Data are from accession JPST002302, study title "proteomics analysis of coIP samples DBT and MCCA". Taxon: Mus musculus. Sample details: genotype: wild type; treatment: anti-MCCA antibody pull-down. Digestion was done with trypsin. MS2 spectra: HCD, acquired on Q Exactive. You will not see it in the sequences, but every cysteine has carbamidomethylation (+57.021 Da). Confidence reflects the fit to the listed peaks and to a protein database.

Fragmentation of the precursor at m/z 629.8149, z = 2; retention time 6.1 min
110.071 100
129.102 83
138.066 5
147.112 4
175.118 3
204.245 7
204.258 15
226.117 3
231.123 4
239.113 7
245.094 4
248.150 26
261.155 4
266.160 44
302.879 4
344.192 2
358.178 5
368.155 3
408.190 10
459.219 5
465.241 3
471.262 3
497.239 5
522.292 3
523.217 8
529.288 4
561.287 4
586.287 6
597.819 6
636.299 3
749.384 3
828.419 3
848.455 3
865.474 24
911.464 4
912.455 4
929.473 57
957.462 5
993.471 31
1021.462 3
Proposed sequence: HKPM[Oxidation]LIDM[Oxidation]NK, 99%
Modified residues: oxidation on M4 and oxidation on M8; Molecular formula: C53H91N15O16S2; Theoretical neutral mass: 1257.6210 Da; Share of listed intensity explained: 81%; Cleavages seen: 8 of 9; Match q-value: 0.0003; Taxon: Mus musculus
Peak annotations: imm(H) (110.071), y1-H2O (129.102), y1 (147.112), int. PM[Oxidation] (245.094), b2-H2O (248.150), y2 (261.155), b2 (266.160), y3-CH4SO (344.192), int. PM[Oxidation]L (358.178), y3 (408.190), y4-CH4SO (459.219), y8-CH4SO^2+ (465.241), int. PM[Oxidation]LI (471.262), y8^2+ (497.239), y4 (523.217), y9-CH4SO^2+ (529.288), y9^2+ (561.287), int. PM[Oxidation]LID (586.287), precursor-CH4SO^2+ (597.819), y5 (636.299), y6 (749.384), y8-CH4SO (929.473), y8 (993.471)